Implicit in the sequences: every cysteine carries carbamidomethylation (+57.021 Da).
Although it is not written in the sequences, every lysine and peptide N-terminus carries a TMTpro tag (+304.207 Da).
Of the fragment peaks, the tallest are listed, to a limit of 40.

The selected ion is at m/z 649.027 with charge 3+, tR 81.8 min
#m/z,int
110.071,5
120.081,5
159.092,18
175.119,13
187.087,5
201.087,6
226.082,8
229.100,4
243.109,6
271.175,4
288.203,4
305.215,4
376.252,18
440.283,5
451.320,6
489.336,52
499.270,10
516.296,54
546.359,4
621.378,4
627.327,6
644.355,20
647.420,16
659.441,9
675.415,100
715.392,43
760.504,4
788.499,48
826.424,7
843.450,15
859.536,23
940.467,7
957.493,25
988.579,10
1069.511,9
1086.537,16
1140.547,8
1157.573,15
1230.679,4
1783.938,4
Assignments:
m/z 175.12: y1
m/z 288.20: y2
m/z 516.30: y4
m/z 644.36: y5
m/z 715.39: y6
m/z 843.45: y7
m/z 957.49: y8
m/z 1086.54: y9
m/z 1157.57: y10
m/z 376.25: b1
m/z 489.34: b2
m/z 675.42: b3
m/z 788.50: b4
m/z 859.54: b5
m/z 988.58: b6
m/z 1230.68: b8
m/z 271.18: y2-NH3
m/z 499.27: y4-NH3
m/z 627.33: y5-NH3
m/z 826.42: y7-NH3
m/z 940.47: y8-NH3
m/z 1069.51: y9-NH3
m/z 1140.55: y10-NH3
m/z 647.42: a3
m/z 760.50: a4
m/z 201.09: int. AE
m/z 229.10: int. PM
m/z 243.11: int. NQ
m/z 159.09: immonium W
m/z 305.22: tag ion
Peptide call: ALWLAENQAQPMLR (99%)
Molecular formula: C81[13C]7H142N22[15N]2O23S; Matched intensity: 91%; Cleavages seen: 12 of 13; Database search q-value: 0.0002; Precursor neutral mass: 1944.059 Da; Order not fixed by the main ion series: P11-M12

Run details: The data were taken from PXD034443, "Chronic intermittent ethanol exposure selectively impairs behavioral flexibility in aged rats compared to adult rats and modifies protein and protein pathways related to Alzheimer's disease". The biological source of the sample is Rattus norvegicus. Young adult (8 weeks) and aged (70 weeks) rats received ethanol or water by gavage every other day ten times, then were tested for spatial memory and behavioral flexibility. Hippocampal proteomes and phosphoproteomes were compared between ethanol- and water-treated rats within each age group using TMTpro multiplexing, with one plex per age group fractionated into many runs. Conditions of this sample: material: hippocampus; time: aged (70 weeks old at start); tmt mix: ethanol gavage and water gavage rats; fraction: 12. Digestion of the proteins employed trypsin. Which instrument? Q Exactive HF.